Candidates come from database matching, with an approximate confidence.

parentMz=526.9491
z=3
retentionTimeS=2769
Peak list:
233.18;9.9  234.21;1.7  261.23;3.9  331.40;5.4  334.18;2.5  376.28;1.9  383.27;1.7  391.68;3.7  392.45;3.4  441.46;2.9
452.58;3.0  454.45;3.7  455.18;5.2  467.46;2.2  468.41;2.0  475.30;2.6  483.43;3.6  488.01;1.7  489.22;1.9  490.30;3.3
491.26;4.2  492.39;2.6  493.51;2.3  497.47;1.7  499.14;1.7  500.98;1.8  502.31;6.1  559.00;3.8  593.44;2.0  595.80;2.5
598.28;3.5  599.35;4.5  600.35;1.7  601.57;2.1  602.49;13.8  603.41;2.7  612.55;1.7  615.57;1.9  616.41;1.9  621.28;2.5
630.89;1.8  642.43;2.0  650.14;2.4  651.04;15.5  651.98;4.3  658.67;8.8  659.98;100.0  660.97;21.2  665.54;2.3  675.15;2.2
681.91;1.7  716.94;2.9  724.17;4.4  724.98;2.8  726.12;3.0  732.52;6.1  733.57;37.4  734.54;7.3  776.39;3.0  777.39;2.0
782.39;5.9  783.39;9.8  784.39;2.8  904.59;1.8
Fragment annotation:
m/z 233.18: a2+
m/z 261.23: b2+
m/z 475.30: y4+
m/z 502.31: y9++
m/z 559.00: y10++
m/z 602.49: y11++
m/z 651.04: y12-H2O++
m/z 659.98: y12++
m/z 716.94: b13++
m/z 733.57: y13++
m/z 776.39: y7+
Possible identities: {"LFDSLVKDGEKAEK": "near certain"}
Modifications: none
Formula: C70H115N17O24
Share of listed intensity explained: 52%
Backbone bonds with an ion: 8 of 13
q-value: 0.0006
From protein: Polyhydroxyalkanoate granule-associated protein GA2 (PP_5007, Q88D21)
Residues: 43-56
Taxon: Pseudomonas putida

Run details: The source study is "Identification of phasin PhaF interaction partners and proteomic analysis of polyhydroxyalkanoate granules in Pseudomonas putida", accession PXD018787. The sample was sourced from Pseudomonas putida KT2440. Experimental condition: strain: KT2440; material: soluble cell lysate, Ni-Sepharose eluate; treatment: His6-PhaF bait pull-down; medium: M63 nitrogen-limited minimal medium with 15 mM sodium octanoate; time: 24 hours; extract: Ni-Sepharose affinity elution. Proteins were digested with trypsin. MS/MS on LTQ Orbitrap Velos, fragmentation by CID. Fragment tolerance: 0.5 m/z.